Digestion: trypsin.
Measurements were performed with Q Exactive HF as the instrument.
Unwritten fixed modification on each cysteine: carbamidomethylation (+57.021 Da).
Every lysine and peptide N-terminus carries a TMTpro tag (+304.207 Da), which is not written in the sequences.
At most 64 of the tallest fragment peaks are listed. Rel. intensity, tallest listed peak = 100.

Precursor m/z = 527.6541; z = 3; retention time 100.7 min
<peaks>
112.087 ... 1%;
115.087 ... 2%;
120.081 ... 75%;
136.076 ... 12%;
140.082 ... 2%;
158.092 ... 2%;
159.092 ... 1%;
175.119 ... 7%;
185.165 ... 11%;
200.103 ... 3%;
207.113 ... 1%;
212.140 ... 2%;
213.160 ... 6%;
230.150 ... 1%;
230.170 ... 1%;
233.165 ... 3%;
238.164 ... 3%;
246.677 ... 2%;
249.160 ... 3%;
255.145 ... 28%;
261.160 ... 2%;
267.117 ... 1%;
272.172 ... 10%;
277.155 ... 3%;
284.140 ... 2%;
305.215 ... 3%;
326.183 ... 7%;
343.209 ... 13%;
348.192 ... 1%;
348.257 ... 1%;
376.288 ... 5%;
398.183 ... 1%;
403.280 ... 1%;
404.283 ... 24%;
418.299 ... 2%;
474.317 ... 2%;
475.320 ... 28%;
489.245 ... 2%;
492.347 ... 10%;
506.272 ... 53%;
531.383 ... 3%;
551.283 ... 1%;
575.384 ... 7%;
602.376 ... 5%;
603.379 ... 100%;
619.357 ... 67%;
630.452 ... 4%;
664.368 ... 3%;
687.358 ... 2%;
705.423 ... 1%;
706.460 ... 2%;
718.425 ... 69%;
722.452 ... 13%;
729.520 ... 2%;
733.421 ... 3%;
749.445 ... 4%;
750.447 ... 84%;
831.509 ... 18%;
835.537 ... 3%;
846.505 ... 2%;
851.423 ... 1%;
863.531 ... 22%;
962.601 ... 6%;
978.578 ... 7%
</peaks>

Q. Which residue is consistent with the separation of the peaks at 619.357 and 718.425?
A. With a residue mass of 99.068, valine (V) matches the gap of 99.068.

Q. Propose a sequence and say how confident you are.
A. VAQFLVIYAPR [0.99]

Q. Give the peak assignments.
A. imm(R-NH3) = 112.087; imm(F) = 120.081; imm(Y) = 136.076; y1-NH3 = 158.092; y1 = 175.119; int. LV-CO = 185.165; int. AQ = 200.103; int. LV = 213.160; int. FL-CO = 233.165; int. IY-CO = 249.160; y2-NH3 = 255.145; int. FL = 261.160; y2 = 272.172; int. IY = 277.155; whole tag = 305.215; y3-NH3 = 326.183; y3 = 343.209; int. IYA = 348.192; a1 = 376.288; b1 = 404.283; b2 = 475.320; y4-NH3 = 489.245; y4 = 506.272; a3 = 575.384; b3 = 603.379; y5 = 619.357; y6 = 718.425; a4 = 722.452; b4-NH3 = 733.421; b4 = 750.447; y7 = 831.509; a5 = 835.537; b5-NH3 = 846.505; b5 = 863.531; b6 = 962.601; y8 = 978.578

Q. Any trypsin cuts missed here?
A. The peptide contains none.

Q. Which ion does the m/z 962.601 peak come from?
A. The identity of the m/z 962.601 peak is b6: the first 6 residues (VAQFLV), charge 1+.